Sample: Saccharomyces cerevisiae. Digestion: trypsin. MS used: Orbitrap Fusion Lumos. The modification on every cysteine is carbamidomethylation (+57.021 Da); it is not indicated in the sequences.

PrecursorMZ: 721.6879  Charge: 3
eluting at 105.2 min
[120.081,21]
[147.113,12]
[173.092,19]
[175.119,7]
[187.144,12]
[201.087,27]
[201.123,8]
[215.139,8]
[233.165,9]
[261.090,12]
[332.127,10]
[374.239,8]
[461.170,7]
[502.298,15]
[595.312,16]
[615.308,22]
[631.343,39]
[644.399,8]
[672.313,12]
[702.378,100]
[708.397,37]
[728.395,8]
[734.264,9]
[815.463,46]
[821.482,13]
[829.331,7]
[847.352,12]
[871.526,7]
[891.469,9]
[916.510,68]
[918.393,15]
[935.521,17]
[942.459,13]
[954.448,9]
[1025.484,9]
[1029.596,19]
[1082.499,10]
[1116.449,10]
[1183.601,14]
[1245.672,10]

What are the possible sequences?
1) AEMEADSLASELTLAEQQVK | 0.99

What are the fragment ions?
147.113 -> y1, 374.239 -> y3, 502.298 -> y4, 631.343 -> y5, 702.378 -> y6, 815.463 -> y7, 916.510 -> y8, 1029.596 -> y9, 1245.672 -> y11, 201.087 -> b2, 332.127 -> b3, 461.170 -> b4, 734.264 -> b7, 847.352 -> b8, 918.393 -> b9, 829.331 -> b8-18, 1116.449 -> b11-18, 173.092 -> a2, 187.144 -> LT-28 internal, 201.123 -> SL internal, 215.139 -> LT internal, 261.090 -> EM internal
Probably co-isolated: KRFDEFMAGFNIISM(ox)TLK [z=3] - 595.312 -> y5, 708.397 -> y6, 821.482 -> y7, 935.521 -> y8, 954.448 -> b7, 1025.484 -> b8